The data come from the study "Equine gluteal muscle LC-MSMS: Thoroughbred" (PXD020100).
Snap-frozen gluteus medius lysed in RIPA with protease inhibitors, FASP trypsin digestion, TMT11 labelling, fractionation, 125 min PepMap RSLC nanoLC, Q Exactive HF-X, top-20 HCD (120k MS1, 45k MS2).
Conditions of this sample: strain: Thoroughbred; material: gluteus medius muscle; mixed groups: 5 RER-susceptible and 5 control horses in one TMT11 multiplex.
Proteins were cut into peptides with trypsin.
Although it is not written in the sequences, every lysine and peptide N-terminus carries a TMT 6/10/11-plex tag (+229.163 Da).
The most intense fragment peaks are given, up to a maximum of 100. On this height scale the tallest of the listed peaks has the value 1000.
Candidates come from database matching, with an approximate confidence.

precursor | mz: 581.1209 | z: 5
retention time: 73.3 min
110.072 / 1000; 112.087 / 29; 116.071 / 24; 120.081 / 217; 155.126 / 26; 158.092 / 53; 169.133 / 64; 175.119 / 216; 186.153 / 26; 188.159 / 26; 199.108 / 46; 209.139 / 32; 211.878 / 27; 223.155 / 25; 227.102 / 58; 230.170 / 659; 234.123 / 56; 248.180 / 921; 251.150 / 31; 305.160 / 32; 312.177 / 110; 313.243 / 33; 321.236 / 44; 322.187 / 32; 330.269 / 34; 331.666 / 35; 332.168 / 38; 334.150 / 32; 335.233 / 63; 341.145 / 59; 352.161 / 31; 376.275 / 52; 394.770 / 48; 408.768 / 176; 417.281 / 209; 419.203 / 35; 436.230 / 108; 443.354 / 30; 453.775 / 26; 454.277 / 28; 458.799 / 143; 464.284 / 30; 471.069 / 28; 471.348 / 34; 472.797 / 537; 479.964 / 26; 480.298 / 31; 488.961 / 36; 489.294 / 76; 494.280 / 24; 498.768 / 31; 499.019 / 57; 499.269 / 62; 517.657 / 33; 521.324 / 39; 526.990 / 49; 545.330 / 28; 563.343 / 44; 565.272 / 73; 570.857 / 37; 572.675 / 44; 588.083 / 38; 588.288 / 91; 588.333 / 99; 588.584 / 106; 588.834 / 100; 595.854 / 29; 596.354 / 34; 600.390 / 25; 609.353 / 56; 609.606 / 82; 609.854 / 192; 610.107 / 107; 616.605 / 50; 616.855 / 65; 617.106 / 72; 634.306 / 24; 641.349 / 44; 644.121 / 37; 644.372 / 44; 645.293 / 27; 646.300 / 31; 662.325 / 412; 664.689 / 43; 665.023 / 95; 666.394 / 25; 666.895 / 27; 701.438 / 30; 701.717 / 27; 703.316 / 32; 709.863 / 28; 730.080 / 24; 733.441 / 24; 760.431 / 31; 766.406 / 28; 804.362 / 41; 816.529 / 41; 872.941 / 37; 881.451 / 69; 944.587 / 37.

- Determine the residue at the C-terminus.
  Arginine, R.

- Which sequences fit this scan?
  RALVFQPVTELKEQTDFEHR
Confidence: confident
Also possible: none

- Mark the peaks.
  y1	175.119
y2	312.177
y4	588.288
y5	703.316
y5++	352.161
y6	804.362
y9++	709.863
y10++	766.406
y12++	881.451
b4++	335.233
b5	816.529
b5++	408.768
b6	944.587
b6++	472.797
b7++	521.324
b8++	570.857
y1-NH3	158.092
y12-NH3++	872.941
b6-NH3++	464.284
b11-H2O++	733.441
internal ELK	600.390
internal TELK	701.438
immonium H	110.072
immonium R-NH3	112.087
immonium F	120.081
cleaved tag	230.170